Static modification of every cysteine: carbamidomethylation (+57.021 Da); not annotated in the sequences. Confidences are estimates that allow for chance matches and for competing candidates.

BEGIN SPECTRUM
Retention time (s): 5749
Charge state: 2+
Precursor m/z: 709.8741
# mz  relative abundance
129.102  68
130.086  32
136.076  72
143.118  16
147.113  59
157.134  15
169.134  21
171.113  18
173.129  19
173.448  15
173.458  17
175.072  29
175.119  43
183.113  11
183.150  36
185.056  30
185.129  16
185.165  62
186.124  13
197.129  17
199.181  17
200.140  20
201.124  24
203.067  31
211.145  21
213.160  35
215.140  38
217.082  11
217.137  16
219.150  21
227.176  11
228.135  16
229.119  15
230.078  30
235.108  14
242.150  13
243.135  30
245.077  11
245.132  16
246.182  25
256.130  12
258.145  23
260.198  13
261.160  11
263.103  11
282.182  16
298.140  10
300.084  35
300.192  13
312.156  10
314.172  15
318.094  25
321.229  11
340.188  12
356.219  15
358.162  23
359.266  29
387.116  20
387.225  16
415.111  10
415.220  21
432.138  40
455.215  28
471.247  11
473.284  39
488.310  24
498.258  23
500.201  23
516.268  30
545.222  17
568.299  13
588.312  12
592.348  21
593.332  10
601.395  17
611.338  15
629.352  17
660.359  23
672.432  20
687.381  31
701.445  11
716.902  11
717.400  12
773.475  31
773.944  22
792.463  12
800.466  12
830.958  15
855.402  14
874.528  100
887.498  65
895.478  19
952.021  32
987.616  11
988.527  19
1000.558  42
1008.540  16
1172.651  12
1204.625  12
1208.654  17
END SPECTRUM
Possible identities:
#1 DSDNITTALEIVK (high, 99%)
Mods: none
Theoretical neutral mass: 1417.7300 Da
Matched intensity: 31%
Backbone bonds with an ion: 11 of 12
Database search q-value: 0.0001
Taxon: Fusobacterium nucleatum
Peak identities: y8+ = 874.53, y1-H2O+ = 129.10, y1+ = 147.11, b4+ = 432.14, b3-H2O+ = 300.08, y1-NH3+ = 130.09, y7+ = 773.48, b2+ = 203.07, b2-H2O+ = 185.06, a2+ = 175.07, y3+ = 359.27, y2+ = 246.18, b3+ = 318.09, y4+ = 488.31, internal TALE = 415.22, y6+ = 672.43, y5+ = 601.40, b5+ = 545.22, internal ITTA = 387.23, internal LEI = 356.22, internal ALE = 314.17, y9+ = 987.62, b4-NH3+ = 415.11

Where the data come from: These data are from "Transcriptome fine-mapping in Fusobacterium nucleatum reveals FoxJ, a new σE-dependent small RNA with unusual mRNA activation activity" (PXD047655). The sample was prepared from Fusobacterium nucleatum subsp. nucleatum ATCC 23726. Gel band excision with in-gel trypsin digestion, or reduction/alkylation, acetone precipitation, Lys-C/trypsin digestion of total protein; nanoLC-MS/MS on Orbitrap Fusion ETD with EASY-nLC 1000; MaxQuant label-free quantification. Sample details: strain: ATCC 23726; material: cells; genome: NZ_CP028109.1. Peptides were generated by digestion with trypsin. Mass spectrometer Orbitrap Fusion, fragmentation HCD.